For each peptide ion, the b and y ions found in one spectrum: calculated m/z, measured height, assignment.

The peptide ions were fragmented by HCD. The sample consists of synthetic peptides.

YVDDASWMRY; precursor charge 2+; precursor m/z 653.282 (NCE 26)
182.081 <63>(y1) 263.139 <252>(b2) 338.182 <45>(y2) 378.166 <63>(b3)
469.223 <73>(y3) 493.193 <44>(b4) 522.216 <21>(y8(2+)) 562.745 <32>(b9(2+))
564.230 <35>(b5) 571.750 <14>(y9(2+)) 651.262 <11>(b6) 655.302 <109>(y4)
742.334 <232>(y5) 813.371 <145>(y6) 837.341 <5>(b7) 928.398 <170>(y7)
1043.425 <999>(y8) 1142.494 <93>(y9)

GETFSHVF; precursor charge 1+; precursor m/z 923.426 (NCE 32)
288.119 <238>(b3) 402.214 <520>(y3) 489.246 <191>(y4) 659.278 <999>(b6)
758.347 <890>(b7)

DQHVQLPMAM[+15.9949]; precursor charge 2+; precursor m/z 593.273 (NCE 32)
166.053 <999>(y1) 237.090 <745>(y2) 244.093 <17>(b2) 368.131 <74>(y3)
381.152 <320>(b3) 409.711 <156>(b7(2+)) 465.184 <464>(y4) 475.232 <20>(b8(2+))
480.220 <352>(b4) 510.750 <20>(b9(2+)) 578.268 <54>(y5) 608.279 <566>(b5)
721.363 <792>(b6) 818.416 <56>(b7) 949.456 <186>(b8) 1020.493 <101>(b9)

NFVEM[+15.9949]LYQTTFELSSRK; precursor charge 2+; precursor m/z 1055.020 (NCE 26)
262.119 <559>(b2) 361.187 <287>(b3) 390.246 <193>(y3) 477.278 <684>(y4)
590.362 <508>(y5) 637.265 <754>(b5) 750.349 <587>(b6) 874.930 <316>(y14(2+))
924.464 <993>(y15(2+)) 967.521 <779>(y8) 1041.471 <245>(b8) 1068.568 <723>(y9)
1142.519 <229>(b9) 1196.627 <638>(y10) 1359.690 <999>(y11)